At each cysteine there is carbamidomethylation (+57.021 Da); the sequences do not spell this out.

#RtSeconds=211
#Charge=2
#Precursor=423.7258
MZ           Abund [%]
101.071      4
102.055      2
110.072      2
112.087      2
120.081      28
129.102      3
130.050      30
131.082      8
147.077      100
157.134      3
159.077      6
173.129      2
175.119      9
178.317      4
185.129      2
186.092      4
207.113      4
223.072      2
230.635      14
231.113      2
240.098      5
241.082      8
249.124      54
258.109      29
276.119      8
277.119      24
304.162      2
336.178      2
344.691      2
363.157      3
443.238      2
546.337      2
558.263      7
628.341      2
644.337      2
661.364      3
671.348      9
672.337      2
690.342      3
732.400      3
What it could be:
1. SALDRER (prob. 35%)
Neutral mass: 845.437 Da
Annotation: imm E (102.055); imm R-NH3 (112.087); a2 (131.082); b2 (159.077); y1 (175.119); y2 (304.162); y5-NH3²⁺ (336.178); y5²⁺ (344.691); y3-NH3 (443.238); y4-NH3 (558.263); a6 (644.337); y5-NH3 (671.348); b6 (672.337)

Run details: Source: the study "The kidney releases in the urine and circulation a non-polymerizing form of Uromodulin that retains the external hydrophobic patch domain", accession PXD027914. Sample species: Homo sapiens. Digestion enzyme: trypsin. Which fragmentation method? HCD.